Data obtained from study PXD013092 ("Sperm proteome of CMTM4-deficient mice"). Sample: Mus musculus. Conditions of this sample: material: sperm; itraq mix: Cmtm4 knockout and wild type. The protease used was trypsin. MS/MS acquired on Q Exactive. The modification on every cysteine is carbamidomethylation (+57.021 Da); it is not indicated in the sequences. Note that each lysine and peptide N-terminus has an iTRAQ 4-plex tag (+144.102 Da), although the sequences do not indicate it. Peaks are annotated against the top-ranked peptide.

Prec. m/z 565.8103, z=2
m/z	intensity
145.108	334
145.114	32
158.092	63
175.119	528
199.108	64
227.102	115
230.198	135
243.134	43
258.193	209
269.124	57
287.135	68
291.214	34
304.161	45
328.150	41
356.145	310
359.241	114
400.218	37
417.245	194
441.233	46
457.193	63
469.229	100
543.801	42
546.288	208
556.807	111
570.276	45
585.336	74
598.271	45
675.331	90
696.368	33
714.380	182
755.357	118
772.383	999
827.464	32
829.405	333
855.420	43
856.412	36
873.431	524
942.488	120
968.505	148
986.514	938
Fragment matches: 145.108 is cleaved tag; 158.092 is y1-NH3; 175.119 is y1; 199.108 is internal-TP; 227.102 is internal-PE; 230.198 is a1; 243.134 is internal-EI; 258.193 is b1; 287.135 is y2-NH3; 304.161 is y2; 328.150 is internal-TPE; 356.145 is internal-PEE; 359.241 is b2; 400.218 is y3-NH3; 417.245 is y3; 457.193 is internal-TPEE; 469.229 is internal-PEEI; 546.288 is y4; 556.807 is precursor-H2O²⁺; 585.336 is b4; 598.271 is internal-PEEIE; 675.331 is y5; 696.368 is b5-H2O; 714.380 is b5; 755.357 is y6-NH3; 772.383 is y6; 827.464 is b6; 855.420 is y7-H2O; 856.412 is y7-NH3; 873.431 is y7
Interpretation: LTPEEIER
ID confidence: high, 99%
Also possible: n/a
Modified residues: only the fixed ones; Calculated mass: 1129.6101 Da; Matched intensity: 73%; Bond coverage: 7 of 7; Taxon: Mus musculus; Neutral mass: 1129.606 Da; Residues whose order the peaks leave open: none